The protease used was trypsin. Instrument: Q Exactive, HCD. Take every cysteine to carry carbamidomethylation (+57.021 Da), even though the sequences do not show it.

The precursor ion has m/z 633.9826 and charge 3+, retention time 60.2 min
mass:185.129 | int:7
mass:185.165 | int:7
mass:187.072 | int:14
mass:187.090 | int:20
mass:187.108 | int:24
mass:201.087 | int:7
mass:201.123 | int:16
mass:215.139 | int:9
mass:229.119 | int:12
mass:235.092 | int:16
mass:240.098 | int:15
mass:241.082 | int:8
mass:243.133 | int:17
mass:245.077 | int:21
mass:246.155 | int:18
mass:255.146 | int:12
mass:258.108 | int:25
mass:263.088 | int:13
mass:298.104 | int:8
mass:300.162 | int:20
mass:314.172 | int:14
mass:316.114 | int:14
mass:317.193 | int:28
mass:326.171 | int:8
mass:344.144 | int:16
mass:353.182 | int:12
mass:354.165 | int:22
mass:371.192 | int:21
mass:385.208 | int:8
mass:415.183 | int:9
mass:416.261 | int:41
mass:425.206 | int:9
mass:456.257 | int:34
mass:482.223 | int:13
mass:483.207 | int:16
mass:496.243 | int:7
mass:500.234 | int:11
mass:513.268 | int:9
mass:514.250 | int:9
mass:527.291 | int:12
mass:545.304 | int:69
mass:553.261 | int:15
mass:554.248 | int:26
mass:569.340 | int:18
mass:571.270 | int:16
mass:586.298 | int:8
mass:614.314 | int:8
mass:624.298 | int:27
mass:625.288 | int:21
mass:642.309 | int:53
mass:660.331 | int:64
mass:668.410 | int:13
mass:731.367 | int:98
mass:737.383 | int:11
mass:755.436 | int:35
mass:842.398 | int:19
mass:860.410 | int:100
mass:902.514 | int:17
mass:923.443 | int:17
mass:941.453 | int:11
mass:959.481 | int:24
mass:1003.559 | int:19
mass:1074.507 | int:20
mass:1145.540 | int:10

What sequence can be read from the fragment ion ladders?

The precursor m/z of 633.9826 at charge 3+ translates to a neutral mass of 1898.926 Da.

y series (read from the C-terminus; start 19.018, water plus a proton):
y2 246.155: +227.137 = a gap (could be A + R, or L/I + N, or Q + V, in either order)
y3 317.193: +71.038 = A
y4 416.261: +99.068 = V
y5 545.304: +129.043 = E
y6 660.331: +115.027 = D
y7 731.367: +71.036 = A
y8 860.410: +129.043 = E
y9 959.481: +99.071 = V
y10 1074.507: +115.026 = D
y11 1145.540: +71.033 = A
Going from the last y ion to the whole peptide (MH+): 754.39 = an unassigned stretch

b ladder, read from the N-terminal end, beginning with a proton (1.007):
b2 258.108: +257.101 = a gap (could be A + W, or C(+57.02) + P, or E + Q, in either order)
b3 371.192: +113.084 = L/I
b4 500.234: +129.042 = E
b5 571.270: +71.036 = A
b6 642.309: +71.039 = A
b 941.453: +299.144 = a gap (could be L/I + W, in either order)

b 642.309 plus y 1145.540 differs from the neutral mass plus two protons by 113.09 = L/I

The steps fix [257.101]LEAALADVEADEVA[227.137], where a mass stands for residues that they leave open. L is written for L/I.

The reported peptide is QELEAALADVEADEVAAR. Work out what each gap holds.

The gap of 257.101 is QE, calculated 257.101.
The gap of 227.137 is AR, calculated 227.138.
The whole peptide comes to 1898.922 Da, against 1898.926 measured.

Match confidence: confident, 99%
Assigned peaks: 246.155 [y2 +AR]; 317.193 [y3 +A]; 416.261 [y4 +V]; 545.304 [y5 +E]; 660.331 [y6 +D]; 731.367 [y7 +A]; 860.410 [y8 +E]; 959.481 [y9 +V]; 1074.507 [y10 +D]; 1145.540 [y11 +A]; 258.108 [b2 +QE]; 371.192 [b3 +L]; 500.234 [b4 +E]; 571.270 [b5 +A]; 642.309 [b6 +A]; 941.453 [b9 +LAD]; 300.162 [y3-NH3]; 527.291 [y5-H2O]; 842.398 [y8-H2O]; 240.098 [b2-H2O]; 241.082 [b2-NH3]; 353.182 [b3-H2O]; 354.165 [b3-NH3]; 482.223 [b4-H2O]; 483.207 [b4-NH3]; 553.261 [b5-H2O]; 554.248 [b5-NH3]; 624.298 [b6-H2O]; 625.288 [b6-NH3]; 737.383 [b7-H2O]; 923.443 [b9-H2O]; 614.314 [a6]; 185.129 [int AL]; 187.072 [int AD]; 201.087 [int EA]; 201.123 [int VE-CO]; 215.139 [int EL-CO]; 229.119 [int VE]; 243.133 [int EL]; 245.077 [int DE]; 298.104 [int EAD-H2O]; 314.172 [int LEA]; 316.114 [int EAD]; 344.144 [int DVE]; 385.208 [int LEAA]; 415.183 [int ADVE]